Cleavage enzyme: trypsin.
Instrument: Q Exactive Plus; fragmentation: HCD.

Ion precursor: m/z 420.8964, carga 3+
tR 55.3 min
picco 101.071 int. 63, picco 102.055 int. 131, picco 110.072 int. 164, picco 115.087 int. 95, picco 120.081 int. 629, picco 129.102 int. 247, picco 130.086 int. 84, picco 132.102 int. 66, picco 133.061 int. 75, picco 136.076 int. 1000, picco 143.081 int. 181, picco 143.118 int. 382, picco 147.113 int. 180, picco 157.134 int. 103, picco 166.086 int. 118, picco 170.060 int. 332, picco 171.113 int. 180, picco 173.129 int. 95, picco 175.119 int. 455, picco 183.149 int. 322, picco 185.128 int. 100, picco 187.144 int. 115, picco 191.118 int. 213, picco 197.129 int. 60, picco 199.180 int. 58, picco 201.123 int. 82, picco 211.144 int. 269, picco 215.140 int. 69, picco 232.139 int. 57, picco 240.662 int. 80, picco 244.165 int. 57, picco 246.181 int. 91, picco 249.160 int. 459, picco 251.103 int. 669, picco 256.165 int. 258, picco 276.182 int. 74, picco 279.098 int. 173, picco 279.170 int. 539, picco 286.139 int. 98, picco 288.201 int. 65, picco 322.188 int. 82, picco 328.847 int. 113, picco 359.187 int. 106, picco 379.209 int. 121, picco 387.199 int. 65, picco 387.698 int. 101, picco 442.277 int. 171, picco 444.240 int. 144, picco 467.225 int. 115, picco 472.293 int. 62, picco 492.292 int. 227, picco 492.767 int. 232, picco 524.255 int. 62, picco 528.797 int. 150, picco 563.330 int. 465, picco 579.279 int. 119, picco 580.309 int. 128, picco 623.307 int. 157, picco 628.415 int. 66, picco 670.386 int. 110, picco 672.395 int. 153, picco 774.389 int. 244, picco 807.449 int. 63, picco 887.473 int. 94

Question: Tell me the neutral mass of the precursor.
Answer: The neutral mass is 1259.667 Da, from (m/z − 1.00728) × 3.

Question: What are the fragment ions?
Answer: 175.12 is y1; 467.23 is y3; 580.31 is y4; 359.19 is y5^2; 774.39 is y6; 387.70 is y6^2; 887.47 is y7; 444.24 is y7^2; 492.77 is y8^2; 328.85 is y8^3; 249.16 is a2; 102.06 is imm(E); 110.07 is imm(H); 136.08 is imm(Y)

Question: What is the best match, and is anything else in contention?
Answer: YLPLGHIYER [confident, 99%]